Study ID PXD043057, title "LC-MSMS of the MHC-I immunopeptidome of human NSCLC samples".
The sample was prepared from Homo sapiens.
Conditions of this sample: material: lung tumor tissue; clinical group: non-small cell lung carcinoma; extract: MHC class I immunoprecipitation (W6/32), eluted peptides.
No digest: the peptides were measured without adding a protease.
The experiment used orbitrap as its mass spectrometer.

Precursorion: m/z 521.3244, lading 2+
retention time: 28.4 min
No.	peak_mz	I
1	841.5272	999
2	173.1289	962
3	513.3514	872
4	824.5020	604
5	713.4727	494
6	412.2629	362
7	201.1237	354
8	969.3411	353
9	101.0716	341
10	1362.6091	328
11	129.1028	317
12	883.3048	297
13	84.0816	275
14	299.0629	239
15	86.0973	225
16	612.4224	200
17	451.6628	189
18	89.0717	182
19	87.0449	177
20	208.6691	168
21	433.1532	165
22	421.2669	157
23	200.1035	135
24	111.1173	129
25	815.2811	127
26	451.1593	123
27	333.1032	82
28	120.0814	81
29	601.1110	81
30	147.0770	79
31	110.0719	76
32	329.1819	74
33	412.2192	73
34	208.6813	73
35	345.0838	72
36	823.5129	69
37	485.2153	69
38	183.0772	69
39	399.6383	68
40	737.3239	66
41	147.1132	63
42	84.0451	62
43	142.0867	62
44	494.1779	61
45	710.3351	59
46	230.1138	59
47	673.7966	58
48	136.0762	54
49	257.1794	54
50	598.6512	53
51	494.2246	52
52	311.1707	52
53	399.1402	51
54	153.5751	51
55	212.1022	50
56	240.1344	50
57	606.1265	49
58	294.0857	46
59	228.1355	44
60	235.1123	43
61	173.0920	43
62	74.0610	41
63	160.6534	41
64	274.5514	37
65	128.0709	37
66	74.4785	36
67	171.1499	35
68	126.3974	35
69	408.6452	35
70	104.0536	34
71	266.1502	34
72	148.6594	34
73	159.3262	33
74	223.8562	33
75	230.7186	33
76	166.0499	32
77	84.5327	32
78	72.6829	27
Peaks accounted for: y1+ +K at 147.1132 | y4+ +PLR at 513.3514 | y4++ at 257.1794 | y5+ +V at 612.4224 | y6+ +T at 713.4727 | y7+ +Q at 841.5272 | y7++ at 421.2669 | b2+ +TV at 201.1237 | b3+ +Q at 329.1819 | y1-H2O+ at 129.1028 | y7-H2O+ at 823.5129 | y7-NH3+ at 824.5020 | y7-H2O++ at 412.2629 | b3-H2O+ at 311.1707 | b4-H2O+ at 412.2192 | a1+ at 74.0610 | a2+ at 173.1289 | int QT-H2O at 212.1022 | int VQ at 228.1355 | int QT at 230.1138 | immonium Q-NH3 at 84.0451 | immonium K-NH3 at 84.0816 | immonium L/I at 86.0973 | immonium Q at 101.0716
Interpretation: TVQTVPLRK
How sure: confident
Alternative assignments: none close
Mods: none
Theoretical neutral mass: 1040.6342 Da
Precursor mass error: +0.0 ppm
Explained intensity: 59%
Bonds covered: 5 of 8
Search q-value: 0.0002
Protein match: Zinc finger protein 516 (ZNF516, Q92618)
Protein positions: 1153-1161
Organism: Homo sapiens
Measured neutral mass: 1040.634 Da
Order not fixed by the main ion series: T1-V2, P6-R8